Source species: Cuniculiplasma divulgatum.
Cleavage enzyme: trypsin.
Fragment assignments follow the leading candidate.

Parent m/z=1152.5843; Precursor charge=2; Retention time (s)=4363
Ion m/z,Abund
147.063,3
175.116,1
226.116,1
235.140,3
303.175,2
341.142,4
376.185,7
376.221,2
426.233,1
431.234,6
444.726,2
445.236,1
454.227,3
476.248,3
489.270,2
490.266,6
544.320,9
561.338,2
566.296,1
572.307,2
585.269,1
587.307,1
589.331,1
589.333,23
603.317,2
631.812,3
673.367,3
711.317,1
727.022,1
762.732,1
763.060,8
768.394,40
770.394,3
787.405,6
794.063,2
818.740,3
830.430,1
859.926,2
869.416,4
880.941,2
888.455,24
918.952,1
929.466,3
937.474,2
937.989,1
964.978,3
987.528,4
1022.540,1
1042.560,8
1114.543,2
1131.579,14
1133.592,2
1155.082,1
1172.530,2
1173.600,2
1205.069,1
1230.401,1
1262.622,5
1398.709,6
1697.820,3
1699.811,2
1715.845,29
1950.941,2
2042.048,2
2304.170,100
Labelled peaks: 175.116 (y1 +R) | 303.175 (y2 +Q) | 431.234 (y3 +Q) | 544.320 (y4 +I) | 673.367 (y5 +E) | 787.405 (y6 +N) | 888.455 (y7 +T) | 987.528 (y8 +V) | 1131.579 (y10 +GS) | 566.296 (y10^2) | 1262.622 (y11 +M) | 631.812 (y11^2) | 1715.845 (y15) | 964.978 (y17^2 +NV) | 2042.048 (y18 +I) | 376.221 (b3 +VYI) | 490.266 (b4 +N) | 589.333 (b5 +V) | 929.466 (b8 +PQD) | 1042.560 (b9 +I) | 1173.600 (b10 +M) | 770.394 (y6-NH3) | 1114.543 (y10-NH3) | 1697.820 (y15-H2O) | 572.307 (b5-NH3) | 1398.709 (b13-H2O) | 235.140 (a2) | 561.338 (a5) | 2304.170 (parent) | 454.227 (internal-PQDI) | 585.269 (internal-PQDIM)
Rank 1: VYINVPQDIMGSVTNEIQQR - 99%
Mods: none | Molecular formula: C99H162N28O33S | Error: -1.7 ppm | Intensity explained: 72% | Cleavages seen: 15 of 19 | Taxon: Cuniculiplasma divulgatum